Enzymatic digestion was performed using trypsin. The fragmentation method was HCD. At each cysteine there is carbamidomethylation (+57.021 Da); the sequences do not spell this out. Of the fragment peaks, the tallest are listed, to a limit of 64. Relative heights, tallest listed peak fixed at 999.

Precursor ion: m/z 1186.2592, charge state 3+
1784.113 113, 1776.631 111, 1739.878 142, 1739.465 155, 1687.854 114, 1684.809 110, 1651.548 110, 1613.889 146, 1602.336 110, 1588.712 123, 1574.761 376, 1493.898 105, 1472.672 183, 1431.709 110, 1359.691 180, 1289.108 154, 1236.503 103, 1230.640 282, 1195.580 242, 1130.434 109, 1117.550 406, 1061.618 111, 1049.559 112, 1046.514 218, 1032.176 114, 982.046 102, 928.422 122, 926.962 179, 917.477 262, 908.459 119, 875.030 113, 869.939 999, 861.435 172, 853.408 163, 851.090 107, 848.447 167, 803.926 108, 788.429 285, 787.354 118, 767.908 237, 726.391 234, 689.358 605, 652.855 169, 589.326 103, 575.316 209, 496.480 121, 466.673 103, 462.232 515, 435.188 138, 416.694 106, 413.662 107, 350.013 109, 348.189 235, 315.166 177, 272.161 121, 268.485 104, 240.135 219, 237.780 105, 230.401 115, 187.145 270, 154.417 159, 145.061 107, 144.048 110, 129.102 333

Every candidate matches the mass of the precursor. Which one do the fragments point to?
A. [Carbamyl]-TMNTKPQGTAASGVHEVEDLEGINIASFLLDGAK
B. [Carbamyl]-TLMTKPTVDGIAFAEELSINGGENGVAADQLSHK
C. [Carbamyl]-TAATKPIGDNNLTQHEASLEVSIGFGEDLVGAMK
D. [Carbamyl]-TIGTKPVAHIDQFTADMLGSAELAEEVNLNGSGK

The answer is D, [Carbamyl]-TIGTKPVAHIDQFTADMLGSAELAEEVNLNGSGK. The b and y ion matches total 1 for A, 1 for B, 2 for C and 18 for D.

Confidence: almost certain, 99%
Assigned peaks: 129.102 = y1-H2O; 145.061 = b1; 240.135 = b2-H2O; 272.161 = internal IGT; 315.166 = b3; 348.189 = y4; 435.188 = internal FTAD; 462.232 = y5; 575.316 = y6; 652.855 = b12(2+); 689.358 = y7; 726.391 = b13(2+); 767.908 = b14-H2O(2+); 788.429 = y8; 803.926 = b15-NH3(2+); 861.435 = b16-NH3(2+); 869.939 = b16(2+); 917.477 = y9; 926.962 = b17-NH3(2+); 1046.514 = y10; 1061.618 = b10; 1117.550 = y11; 1230.640 = y12; 1359.691 = y13; 1574.761 = y16; 1687.854 = y17